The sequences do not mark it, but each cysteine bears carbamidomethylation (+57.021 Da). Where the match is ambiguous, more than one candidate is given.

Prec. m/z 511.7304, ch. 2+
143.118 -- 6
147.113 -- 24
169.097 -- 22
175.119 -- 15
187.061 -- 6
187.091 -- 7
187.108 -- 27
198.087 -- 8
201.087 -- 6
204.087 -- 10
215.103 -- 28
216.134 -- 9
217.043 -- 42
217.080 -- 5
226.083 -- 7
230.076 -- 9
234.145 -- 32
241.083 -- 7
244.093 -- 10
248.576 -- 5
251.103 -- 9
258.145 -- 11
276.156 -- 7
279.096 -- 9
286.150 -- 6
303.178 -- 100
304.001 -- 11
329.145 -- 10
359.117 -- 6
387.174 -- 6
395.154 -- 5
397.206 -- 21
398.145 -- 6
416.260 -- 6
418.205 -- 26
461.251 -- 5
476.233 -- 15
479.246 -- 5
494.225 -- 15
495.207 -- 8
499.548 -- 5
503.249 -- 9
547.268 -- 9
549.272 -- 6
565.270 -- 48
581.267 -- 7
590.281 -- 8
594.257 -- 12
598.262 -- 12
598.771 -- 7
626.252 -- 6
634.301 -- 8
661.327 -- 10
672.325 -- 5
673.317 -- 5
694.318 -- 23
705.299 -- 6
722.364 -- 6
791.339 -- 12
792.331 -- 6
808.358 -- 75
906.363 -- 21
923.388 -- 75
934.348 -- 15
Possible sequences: {"VDNEFDQR": 0.99}
PTMs: none; Monoisotopic mass: 1021.4465 Da; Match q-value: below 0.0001; Order taken from the database: none
Assigned peaks:
y(1)	175.119
a(2)	187.108
b(2)	215.103
int. NE-H2O	226.083
int. DN	230.076
int. NE	244.093
y(2)-NH3	286.150
y(2)	303.178
b(3)	329.145
int. DNE	359.117
y(3)	418.205
y(4)-H2O	547.268
y(4)	565.270
y(5)	694.318
y(6)-NH3	791.339
y(6)	808.358
y(7)-NH3	906.363
y(7)	923.388

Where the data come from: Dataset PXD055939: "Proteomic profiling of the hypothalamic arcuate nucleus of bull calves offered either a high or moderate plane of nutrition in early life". The specimen is from Bos taurus. Conditions of this sample: material: hypothalamic arcuate nucleus. The proteins were cleaved with trypsin. The mass spectrometer used was Q Exactive HF, with HCD as the fragmentation method.